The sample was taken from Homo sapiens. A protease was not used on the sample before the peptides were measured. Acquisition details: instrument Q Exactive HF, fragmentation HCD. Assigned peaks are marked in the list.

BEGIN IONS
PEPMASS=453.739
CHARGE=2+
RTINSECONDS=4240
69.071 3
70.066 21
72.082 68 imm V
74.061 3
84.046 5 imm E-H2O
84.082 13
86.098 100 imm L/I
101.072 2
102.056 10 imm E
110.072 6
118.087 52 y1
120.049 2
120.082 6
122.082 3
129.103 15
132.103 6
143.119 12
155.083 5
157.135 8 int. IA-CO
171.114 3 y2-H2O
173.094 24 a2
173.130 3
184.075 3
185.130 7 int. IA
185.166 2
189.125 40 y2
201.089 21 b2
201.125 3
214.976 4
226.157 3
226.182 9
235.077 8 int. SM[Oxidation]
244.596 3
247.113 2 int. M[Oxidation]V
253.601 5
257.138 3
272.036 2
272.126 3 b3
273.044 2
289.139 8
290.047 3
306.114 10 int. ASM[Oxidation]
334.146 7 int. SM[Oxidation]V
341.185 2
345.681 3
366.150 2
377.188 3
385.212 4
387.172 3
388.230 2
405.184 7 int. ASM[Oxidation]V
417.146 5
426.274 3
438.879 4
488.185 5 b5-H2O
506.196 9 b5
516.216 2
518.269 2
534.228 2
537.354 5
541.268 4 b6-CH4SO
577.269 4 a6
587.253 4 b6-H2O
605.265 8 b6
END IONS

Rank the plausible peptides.
AEASM[Oxidation]VIAV
Confidence: 99%
Also possible: nothing close

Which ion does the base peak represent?
m/z 86.098 represents imm L/I, namely the immonium ion of leucine or isoleucine.